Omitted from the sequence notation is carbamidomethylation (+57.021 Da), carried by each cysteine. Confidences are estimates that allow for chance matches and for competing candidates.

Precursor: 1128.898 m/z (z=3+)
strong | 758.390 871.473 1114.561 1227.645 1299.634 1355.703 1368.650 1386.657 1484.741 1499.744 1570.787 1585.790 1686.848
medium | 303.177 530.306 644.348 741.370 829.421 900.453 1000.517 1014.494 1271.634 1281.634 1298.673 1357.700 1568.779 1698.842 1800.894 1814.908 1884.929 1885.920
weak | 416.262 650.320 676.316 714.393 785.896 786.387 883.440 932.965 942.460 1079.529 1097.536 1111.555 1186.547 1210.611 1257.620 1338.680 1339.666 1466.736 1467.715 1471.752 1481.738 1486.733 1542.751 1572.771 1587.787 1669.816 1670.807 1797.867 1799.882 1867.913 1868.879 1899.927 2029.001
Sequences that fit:
* GLTQASRN[+0.9840]ANDGISIAQTTEGALNEINNNLQR (90%)
Explained intensity: 93%
Bond coverage: 23 of 31
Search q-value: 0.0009
Observed mass: 3383.672 Da
Annotated peaks: 1355.703 y(12); 1114.561 y(9); 1299.634 b(13); 758.390 y(6); 1499.744 b(15); 1227.645 y(10); 1686.848 y(15); 1570.787 b(16); 1484.741 y(13); 1386.657 b(14); 1585.790 y(14); 1368.650 b(14)-H2O; 871.473 y(7); 1000.517 y(8); 1814.908 y(16); 900.453 b(9); 1698.842 b(17); 1885.920 y(17); 644.348 y(5); 1298.673 y(11); 530.306 y(4); 741.370 y(6)-NH3; 303.177 y(2); 829.421 b(8); 1014.494 b(10); 1271.634 a(13); 1568.779 y(14)-NH3; 1800.894 b(18) 13C; 1281.634 b(13)-H2O; 714.393 b(7); 1186.547 b(12); 1467.715 y(13)-NH3; 1670.807 y(15)-NH3 13C; 1867.913 y(17)-H2O; 1338.680 y(12)-NH3; 1799.882 b(18); 1210.611 y(10)-NH3; 1097.536 y(9)-NH3; 1797.867 y(16)-NH3; 785.896 b(16)^2; 1669.816 y(15)-NH3; 1471.752 a(15); 942.460 b(19)-NH3^2; 416.262 y(3); 1481.738 b(15)-H2O; 1257.620 b(25)^2; 1466.736 y(13)-H2O; 1079.529 b(22)^2; 650.320 b(13)^2; 883.440 b(9)-NH3

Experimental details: The sample was taken from Salmonella enterica subsp. enterica serovar Typhimurium str. 14028S. Experimental condition: strain: 14028s (NCTC 12023); genotype: wild type; material: whole cell lysate; treatment: growth temperature 20 °C; medium: LB medium. The digestion used trypsin. For these measurements the instrument was Q Exactive.